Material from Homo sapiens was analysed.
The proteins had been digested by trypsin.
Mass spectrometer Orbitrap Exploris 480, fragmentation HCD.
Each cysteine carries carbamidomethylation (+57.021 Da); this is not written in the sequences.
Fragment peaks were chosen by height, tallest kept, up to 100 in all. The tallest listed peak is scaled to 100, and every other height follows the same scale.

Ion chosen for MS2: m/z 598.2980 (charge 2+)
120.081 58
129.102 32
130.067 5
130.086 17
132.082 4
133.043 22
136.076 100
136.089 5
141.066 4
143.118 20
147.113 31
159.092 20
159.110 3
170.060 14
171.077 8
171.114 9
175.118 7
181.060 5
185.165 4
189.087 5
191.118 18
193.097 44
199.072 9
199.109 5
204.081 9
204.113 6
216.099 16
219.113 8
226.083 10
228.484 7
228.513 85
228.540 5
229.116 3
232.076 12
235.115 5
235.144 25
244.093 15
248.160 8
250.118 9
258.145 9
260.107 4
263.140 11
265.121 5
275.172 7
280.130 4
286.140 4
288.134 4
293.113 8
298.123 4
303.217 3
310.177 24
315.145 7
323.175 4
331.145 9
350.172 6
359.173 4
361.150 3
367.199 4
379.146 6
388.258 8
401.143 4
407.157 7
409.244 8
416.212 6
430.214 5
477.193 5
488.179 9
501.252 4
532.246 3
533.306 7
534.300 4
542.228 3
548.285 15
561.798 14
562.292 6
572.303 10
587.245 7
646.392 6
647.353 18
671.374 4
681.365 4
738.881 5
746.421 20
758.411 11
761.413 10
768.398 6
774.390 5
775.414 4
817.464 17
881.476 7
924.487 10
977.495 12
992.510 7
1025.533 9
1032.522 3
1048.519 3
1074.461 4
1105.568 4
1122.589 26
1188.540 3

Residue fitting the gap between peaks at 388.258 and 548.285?
The step is 160.027; cysteine (C) with carbamidomethylation has residue mass 160.031 and matches it.

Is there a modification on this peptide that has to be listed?
No, nothing to report.

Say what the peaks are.
147.113 -> y1 +K; 275.172 -> y2 +Q; 388.258 -> y3 +I; 548.285 -> y4 +C; 647.353 -> y5 +V; 746.421 -> y6 +V; 817.464 -> y7 +A; 977.495 -> y8 +C; 1048.519 -> y9 +A; 219.113 -> b2 +FA; 379.146 -> b3 +C; 129.102 -> y1-H2O; 130.086 -> y1-NH3; 258.145 -> y2-NH3; 191.118 -> a2; 331.145 -> int. CAV; 359.173 -> int. VVC; 430.214 -> int. CAVV; 501.252 -> int. VCIQ; 120.081 -> F immonium; 133.043 -> C(cam) immonium

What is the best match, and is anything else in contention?
FACAVVCIQK
Match confidence: firm, 99%
Probably co-isolated: VYENYPTYDLTERK, 3+, precursor 597.63. Ions: 263.140 -> b2; 533.306 -> y4; 646.392 -> y5; 761.413 -> y6; 1025.533 -> y8